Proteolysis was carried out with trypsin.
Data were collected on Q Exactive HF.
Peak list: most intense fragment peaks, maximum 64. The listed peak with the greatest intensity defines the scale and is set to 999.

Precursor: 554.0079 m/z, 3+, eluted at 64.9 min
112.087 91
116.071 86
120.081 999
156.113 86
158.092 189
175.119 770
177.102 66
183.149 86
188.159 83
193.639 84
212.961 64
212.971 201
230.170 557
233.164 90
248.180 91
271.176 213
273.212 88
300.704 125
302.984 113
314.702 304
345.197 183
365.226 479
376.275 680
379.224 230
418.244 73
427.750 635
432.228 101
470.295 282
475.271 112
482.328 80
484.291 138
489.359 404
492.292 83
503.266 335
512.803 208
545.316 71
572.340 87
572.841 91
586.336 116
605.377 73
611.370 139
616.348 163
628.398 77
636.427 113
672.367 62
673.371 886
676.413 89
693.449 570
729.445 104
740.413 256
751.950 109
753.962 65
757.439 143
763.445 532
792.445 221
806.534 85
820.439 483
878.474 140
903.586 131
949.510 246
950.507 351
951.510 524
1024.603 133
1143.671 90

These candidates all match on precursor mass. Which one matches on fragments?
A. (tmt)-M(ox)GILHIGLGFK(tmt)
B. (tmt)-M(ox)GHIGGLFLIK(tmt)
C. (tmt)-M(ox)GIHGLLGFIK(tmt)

C, namely (tmt)-M(ox)GIHGLLGFIK(tmt). How many b and y ions does each candidate match? 3 for A, 3 for B and 5 for C.

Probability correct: 0.90
Annotated peaks: 120.081 (imm. F); 230.170 (whole tag); 376.275 (y1); 489.359 (y2); 605.377 (y9-NH3++); 636.427 (y3); 693.449 (y4); 806.534 (y5)